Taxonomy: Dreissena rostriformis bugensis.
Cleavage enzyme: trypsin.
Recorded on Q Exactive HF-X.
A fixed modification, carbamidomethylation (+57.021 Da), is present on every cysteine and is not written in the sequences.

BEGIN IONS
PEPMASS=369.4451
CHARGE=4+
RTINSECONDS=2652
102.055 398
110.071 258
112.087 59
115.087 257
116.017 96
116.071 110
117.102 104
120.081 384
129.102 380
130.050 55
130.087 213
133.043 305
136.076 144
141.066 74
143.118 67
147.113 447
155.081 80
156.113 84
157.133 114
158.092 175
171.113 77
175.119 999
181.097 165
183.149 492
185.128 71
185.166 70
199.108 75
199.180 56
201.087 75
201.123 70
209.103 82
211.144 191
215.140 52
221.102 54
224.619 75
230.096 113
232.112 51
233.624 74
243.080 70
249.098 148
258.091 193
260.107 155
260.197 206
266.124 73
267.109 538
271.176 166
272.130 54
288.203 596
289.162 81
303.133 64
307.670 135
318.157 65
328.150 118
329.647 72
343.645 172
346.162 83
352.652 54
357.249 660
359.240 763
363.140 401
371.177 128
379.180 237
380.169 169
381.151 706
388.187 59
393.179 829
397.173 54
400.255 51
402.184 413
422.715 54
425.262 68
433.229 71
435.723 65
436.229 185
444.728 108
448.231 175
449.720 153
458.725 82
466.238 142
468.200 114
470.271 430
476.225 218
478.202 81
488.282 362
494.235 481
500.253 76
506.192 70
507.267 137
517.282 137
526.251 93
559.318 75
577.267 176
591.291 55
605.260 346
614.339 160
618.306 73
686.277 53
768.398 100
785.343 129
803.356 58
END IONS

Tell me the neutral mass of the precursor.
Neutral mass = 4 × (m/z − 1.00728) = 1473.751 Da.

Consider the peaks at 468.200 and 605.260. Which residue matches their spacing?
gap=137.060; residue=histidine (H); residue mass=137.059

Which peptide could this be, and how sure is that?
VCHAHPTIAEALR
Certainty: 99%

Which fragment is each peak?
imm E = 102.055; imm H = 110.071; imm R-17 = 112.087; imm C(cam) = 133.043; y1-17 = 158.092; y1 = 175.119; a2 = 232.112; b2 = 260.107; y2-17 = 271.176; y2 = 288.203; b5^2 = 303.133; internal HAH = 346.162; y3 = 359.240; b7-18^2 = 393.179; b7^2 = 402.184; b8-18^2 = 449.720; b8^2 = 458.725; b4 = 468.200; y4-18 = 470.271; y4 = 488.282; internal CHAH = 506.192; y5 = 559.318; a5 = 577.267; b5 = 605.260; b7-18 = 785.343; b7 = 803.356

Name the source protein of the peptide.
Dihydrolipoyl dehydrogenase (DPMN_117738, A0A9D4GJK4, Dreissena polymorpha), residues 480 to 492.

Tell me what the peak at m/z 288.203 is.
The peak at m/z 288.203 is assigned to y2, which represents the last 2 residues (LR), charge 1+.

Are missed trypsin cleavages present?
No.